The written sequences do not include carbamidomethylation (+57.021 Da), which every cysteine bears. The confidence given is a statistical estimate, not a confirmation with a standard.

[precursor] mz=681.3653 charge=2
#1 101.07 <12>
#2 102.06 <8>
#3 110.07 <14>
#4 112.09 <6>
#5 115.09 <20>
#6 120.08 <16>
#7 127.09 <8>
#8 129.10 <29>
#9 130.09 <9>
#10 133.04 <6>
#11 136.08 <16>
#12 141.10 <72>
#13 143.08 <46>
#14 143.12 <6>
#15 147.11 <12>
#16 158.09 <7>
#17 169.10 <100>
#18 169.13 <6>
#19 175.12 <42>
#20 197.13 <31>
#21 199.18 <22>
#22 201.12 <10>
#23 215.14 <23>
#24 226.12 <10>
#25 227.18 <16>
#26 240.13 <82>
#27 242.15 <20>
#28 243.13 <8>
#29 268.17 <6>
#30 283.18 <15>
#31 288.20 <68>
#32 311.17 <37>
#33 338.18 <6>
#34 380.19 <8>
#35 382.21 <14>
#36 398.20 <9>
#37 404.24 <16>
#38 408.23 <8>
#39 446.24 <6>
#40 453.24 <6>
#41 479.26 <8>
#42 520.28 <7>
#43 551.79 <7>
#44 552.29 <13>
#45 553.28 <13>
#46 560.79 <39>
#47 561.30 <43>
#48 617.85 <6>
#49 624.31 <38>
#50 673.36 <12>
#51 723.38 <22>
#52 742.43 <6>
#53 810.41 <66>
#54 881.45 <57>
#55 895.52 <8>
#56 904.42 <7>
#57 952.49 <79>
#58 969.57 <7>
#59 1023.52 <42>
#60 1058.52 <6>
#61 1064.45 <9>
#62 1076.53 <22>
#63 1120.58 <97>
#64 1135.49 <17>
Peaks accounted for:
  175.12 y_1
  338.18 y_2
  553.28 y_4
  624.31 y_5
  723.38 y_6
  810.41 y_7
  881.45 y_8
  952.49 y_9
  1023.52 y_10
  1120.58 y_11
  560.79 y_11++
  143.08 b_2
  242.15 b_3
  158.09 y_1-NH3
  551.79 y_11-H2O++
  115.09 a_2
  141.10 int(PA-CO)
  169.10 int(PA)
  169.13 int(VP-CO)
  197.13 int(VP)
  240.13 int(PAA)
  268.17 int(AVP)
  311.17 int(PAAA)
  398.20 int(PAAAS)
  112.09 Imm-R-NH3
  136.08 Imm-Y
  561.30 y_11++ isotope
Rank 1: AAVPAAASVANTYR (prob. 99%)
Modifications: none
Error: +4.5 ppm
Bond coverage: 11 of 13
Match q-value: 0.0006
Observed mass: 1360.716 Da
Peptide ends: one end was not made by the enzyme
Order not fixed by the main ion series: N11-T12

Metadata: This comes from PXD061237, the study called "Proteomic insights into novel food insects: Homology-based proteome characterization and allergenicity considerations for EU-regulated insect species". Sample conditions: material: dried whole insect powder. The protease used was trypsin. Acquisition was done on Q Exactive HF.